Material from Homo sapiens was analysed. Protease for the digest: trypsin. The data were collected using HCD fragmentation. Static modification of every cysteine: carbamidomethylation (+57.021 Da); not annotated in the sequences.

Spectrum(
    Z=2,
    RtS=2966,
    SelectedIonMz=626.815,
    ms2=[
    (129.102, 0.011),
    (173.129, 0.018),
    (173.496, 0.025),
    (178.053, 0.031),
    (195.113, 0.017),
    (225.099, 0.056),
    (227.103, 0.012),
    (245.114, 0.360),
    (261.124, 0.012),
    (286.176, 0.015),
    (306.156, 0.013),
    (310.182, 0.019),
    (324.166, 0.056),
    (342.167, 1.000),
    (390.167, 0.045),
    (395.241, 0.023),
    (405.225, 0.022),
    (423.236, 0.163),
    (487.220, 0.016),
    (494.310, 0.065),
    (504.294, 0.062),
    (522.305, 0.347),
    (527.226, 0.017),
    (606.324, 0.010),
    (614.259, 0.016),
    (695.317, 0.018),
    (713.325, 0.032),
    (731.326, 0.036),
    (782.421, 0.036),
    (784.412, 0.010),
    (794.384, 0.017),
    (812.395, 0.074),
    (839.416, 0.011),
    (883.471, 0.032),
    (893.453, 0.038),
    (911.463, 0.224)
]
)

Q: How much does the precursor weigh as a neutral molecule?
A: 1251.615 Da, the result of (m/z minus 1.00728) times 2.

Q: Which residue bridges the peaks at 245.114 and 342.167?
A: The gap equals 97.053 and corresponds to proline (P), which has a residue mass of 97.053.

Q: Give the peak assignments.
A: y2 = 245.114, y3 = 342.167, y6 = 731.326, b2 = 225.099, b3 = 324.166, b4 = 423.236, b5 = 522.305, b6^2 = 310.182, b7 = 782.421, b8 = 911.463, y2-H2O = 227.103, b3-H2O = 306.156, b4-H2O = 405.225, b5-H2O = 504.294, b8-H2O = 893.453, a4 = 395.241, a5 = 494.310, a8 = 883.471, int(PP) = 195.113, int(PY) = 261.124, int(SVV) = 286.176, int(PYE) = 390.167, int(PYEP) = 487.220

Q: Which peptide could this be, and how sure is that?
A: HSVVVPYEPPE (confidence 0.99)

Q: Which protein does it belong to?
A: Cellular tumor antigen p53 (TP53, P04637), residues 214 to 224.

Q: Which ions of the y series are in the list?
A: y2, y3 and y6.

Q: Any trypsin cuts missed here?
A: Zero.